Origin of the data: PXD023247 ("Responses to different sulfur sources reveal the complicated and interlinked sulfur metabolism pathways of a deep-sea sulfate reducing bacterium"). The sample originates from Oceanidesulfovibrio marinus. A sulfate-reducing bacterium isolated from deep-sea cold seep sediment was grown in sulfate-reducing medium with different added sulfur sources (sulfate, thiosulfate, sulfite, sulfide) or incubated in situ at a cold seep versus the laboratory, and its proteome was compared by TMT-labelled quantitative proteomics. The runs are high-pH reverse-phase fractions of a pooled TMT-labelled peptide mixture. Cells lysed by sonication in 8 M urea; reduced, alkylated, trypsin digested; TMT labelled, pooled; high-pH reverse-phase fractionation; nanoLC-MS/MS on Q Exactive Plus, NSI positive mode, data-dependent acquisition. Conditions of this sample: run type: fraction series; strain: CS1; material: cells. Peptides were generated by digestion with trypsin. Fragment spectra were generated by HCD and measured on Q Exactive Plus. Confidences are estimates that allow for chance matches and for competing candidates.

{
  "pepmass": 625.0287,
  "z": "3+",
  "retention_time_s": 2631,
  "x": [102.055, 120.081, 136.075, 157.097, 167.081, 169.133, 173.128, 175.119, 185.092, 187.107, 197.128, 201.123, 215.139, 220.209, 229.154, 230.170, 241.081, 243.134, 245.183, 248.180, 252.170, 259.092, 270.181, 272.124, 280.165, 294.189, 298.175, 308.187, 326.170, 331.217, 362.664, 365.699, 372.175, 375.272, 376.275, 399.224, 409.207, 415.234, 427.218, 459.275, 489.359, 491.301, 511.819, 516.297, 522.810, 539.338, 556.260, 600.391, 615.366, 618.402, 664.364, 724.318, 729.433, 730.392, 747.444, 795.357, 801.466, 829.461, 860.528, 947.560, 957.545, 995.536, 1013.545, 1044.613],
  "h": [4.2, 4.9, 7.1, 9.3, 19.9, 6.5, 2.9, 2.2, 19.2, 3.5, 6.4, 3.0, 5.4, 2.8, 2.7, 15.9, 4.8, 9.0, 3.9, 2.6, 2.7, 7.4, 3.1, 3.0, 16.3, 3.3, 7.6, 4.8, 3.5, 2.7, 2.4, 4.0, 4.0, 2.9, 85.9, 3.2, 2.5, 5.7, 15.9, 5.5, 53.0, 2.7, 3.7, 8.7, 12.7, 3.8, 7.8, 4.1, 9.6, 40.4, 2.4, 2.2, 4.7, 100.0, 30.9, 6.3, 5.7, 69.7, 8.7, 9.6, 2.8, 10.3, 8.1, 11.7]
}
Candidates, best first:
1) [+229.1629]-TQGVDVPSLEELK[+229.1629] (0.99)
Formula: C77[13C]8H143N17[15N]2O27
Calculated monoisotopic mass: 1872.0610 Da
Precursor mass error: +1.8 ppm
Intensity explained: 88%
From protein: Uncharacterized protein (E8L03_14525, A0ABX6NHF0)
Organism: Oceanidesulfovibrio marinus
Assigned peaks: 376.275 y1; 489.359 y2; 245.183 y2^2+; 618.402 y3; 747.444 y4; 860.528 y5; 947.560 y6; 1044.613 y7; 522.810 y7^2+; 331.217 b1; 459.275 b2; 516.297 b3; 615.366 b4; 730.392 b5; 829.461 b6; 1013.545 b8; 600.391 y3-H2O; 729.433 y4-H2O; 995.536 b8-H2O; 801.466 a6; 157.097 internal-GV; 167.081 internal-PS-H2O; 169.133 internal-VP-CO; 173.128 internal-SL-CO; 185.092 internal-PS; 197.128 internal-VP; 201.123 internal-SL; 215.139 internal-LE-CO; 241.081 internal-EE-H2O; 243.134 internal-LE; 259.092 internal-EE; 272.124 internal-GVD; 280.165 internal-PSL-H2O; 298.175 internal-PSL; 372.175 internal-LEE; 427.218 internal-PSLE; 556.260 internal-PSLEE; 102.055 imm(E); 230.170 intact tag